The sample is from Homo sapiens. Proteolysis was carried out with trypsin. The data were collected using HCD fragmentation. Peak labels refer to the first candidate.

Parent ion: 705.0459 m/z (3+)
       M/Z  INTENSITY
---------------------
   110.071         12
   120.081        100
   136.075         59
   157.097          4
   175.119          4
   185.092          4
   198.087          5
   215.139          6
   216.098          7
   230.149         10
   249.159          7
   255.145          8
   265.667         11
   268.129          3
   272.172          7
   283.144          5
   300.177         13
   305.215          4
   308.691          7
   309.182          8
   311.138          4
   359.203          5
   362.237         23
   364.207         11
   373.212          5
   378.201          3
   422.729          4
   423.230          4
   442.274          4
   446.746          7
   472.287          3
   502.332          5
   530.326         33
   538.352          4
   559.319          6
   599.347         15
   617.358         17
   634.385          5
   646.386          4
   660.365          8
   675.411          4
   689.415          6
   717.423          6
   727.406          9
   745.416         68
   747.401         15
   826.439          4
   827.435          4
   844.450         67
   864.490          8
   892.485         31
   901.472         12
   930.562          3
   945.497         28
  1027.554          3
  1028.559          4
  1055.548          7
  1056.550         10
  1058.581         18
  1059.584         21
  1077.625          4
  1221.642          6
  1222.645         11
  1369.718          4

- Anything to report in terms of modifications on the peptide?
  Yes. On the peptide: a TMTpro tag on the N-terminus.

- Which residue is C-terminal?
  Arginine, symbol R.

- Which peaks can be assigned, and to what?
  y1 +R	175.119
y2 +P	272.172
y3 +S	359.203
y4 +L	472.287
y5 +S	559.319
y6 +T	660.365
y7 +S	747.401
y8 +P	844.450
y8 2+	422.729
y9 +T	945.497
y10 +I	1058.581
y11 +Y	1221.642
b1 +[TMTpro]-G	362.237
b3 +PA	530.326
b4 +S	617.358
b5 +Q	745.416
b6 +F	892.485
b7 +Y	1055.548
y2-NH3	255.145
y8-H2O	826.439
b4-H2O	599.347
b5-H2O	727.406
a3	502.332
a5	717.423
a6	864.490
a7	1027.554
internal-PS-CO	157.097
internal-PS	185.092
internal-SQ-H2O	198.087
internal-IT	215.139
internal-SQ	216.098
internal-FY-CO	283.144
internal-FY	311.138
internal-YIT	378.201
imm. F	120.081
imm. Y	136.075
whole tag	305.215
y8 2+ 13C	423.230
y8-H2O 13C	827.435
a7 13C	1028.559
b7 13C	1056.550
y10 13C	1059.584

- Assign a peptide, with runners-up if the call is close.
  [TMTpro]-GPASQFYITPSTSLSPR
Confidence in the match: 0.99

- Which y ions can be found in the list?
  y1, y2, y3, y4, y5, y6, y7, y8, y9, y10 and y11.

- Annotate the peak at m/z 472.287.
  m/z 472.287 corresponds to y4, i.e. the last 4 residues (LSPR), charge 1+.

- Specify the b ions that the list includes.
  b1, b3, b4, b5, b6 and b7.

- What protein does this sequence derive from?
  YLP motif-containing protein 1 (YLPM1, P49750), residues 815 to 831.